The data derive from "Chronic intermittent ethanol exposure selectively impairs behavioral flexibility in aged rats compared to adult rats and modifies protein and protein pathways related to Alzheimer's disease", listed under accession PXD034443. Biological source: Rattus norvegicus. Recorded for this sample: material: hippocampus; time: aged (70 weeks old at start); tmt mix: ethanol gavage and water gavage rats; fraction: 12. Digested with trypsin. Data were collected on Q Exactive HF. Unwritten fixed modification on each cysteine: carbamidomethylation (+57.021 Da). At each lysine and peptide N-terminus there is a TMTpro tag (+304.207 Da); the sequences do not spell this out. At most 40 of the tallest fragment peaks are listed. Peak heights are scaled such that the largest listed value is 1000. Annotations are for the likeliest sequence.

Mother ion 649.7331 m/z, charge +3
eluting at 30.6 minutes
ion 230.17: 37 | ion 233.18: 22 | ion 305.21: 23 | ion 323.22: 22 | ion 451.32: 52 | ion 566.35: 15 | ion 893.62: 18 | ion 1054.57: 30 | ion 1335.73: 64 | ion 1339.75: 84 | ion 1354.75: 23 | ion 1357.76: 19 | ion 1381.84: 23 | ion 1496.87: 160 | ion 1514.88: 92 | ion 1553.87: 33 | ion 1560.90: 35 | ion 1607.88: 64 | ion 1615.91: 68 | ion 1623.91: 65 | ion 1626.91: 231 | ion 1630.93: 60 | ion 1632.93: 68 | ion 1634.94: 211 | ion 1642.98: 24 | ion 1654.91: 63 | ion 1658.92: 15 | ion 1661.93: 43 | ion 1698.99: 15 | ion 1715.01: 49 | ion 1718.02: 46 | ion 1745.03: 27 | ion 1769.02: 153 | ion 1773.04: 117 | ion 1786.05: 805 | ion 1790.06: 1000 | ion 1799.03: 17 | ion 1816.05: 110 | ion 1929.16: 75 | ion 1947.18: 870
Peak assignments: parent+ 1947.18 | b7+ 1496.87 | y1+ 451.32 | y6+ 1054.57 | b6+ 1381.84 | intact tag 305.21 | b2+ 893.62 | y2+ 566.35
Candidate: KRPVYEDK 90%
Modified residues: only the fixed ones
Chemical formula: C70[13C]21H150N16[15N]6O23
Precursor error: +0.2 ppm
Backbone bonds with an ion: 3 of 7
Precursor neutral mass: 1946.177 Da
Order not fixed by the main ion series: K1-R2, P3-E6